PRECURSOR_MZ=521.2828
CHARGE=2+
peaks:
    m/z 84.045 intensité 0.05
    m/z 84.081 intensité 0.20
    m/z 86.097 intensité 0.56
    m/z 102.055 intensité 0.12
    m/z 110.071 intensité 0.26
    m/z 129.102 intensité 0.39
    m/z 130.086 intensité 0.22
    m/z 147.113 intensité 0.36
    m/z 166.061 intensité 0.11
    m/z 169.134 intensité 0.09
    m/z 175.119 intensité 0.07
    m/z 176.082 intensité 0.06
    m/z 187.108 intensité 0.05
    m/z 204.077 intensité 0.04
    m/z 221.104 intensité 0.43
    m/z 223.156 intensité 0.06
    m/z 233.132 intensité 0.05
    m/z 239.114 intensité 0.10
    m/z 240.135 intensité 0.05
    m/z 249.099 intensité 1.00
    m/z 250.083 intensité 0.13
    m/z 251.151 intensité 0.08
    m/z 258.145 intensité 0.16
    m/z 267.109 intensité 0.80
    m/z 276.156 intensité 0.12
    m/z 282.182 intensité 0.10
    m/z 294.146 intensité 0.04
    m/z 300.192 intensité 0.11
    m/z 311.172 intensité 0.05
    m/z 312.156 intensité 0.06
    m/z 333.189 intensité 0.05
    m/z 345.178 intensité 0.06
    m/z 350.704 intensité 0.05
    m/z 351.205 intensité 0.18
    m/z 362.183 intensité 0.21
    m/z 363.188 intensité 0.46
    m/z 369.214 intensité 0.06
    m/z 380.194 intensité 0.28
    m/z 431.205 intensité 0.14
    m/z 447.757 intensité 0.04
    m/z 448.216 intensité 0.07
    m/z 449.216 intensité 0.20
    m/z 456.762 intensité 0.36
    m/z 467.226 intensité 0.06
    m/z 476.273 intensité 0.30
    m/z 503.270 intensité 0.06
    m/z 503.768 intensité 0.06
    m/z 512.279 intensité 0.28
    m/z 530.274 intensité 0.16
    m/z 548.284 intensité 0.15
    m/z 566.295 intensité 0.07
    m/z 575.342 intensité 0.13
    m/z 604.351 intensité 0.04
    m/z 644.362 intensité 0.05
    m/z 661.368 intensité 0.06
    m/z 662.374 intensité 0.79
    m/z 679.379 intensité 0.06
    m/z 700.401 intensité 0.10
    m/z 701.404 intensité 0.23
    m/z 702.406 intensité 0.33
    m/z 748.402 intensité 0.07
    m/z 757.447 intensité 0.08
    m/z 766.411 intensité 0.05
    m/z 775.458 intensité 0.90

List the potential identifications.
(ac)-E(pyro)NAKVIDTK
Probability: 0.99

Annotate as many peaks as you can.
147.113 [y1], 363.188 [y3], 476.273 [y4], 575.342 [y5], 467.226 [b4], 566.295 [b5], 679.379 [b6], 129.102 [y1-H2O], 130.086 [y1-NH3], 345.178 [y3-H2O], 757.447 [y7-NH3], 250.083 [b2-H2O], 449.216 [b4-H2O], 548.284 [b5-H2O], 661.368 [b6-H2O], 512.279 [precursor-H2O++], 84.081 [K-NH3 immonium], 86.097 [L/I immonium]

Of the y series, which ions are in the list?
y1, y3, y4 and y5.

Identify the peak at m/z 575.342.
m/z 575.342 is due to y5, that is, the last 5 residues (VIDTK), charge 1+.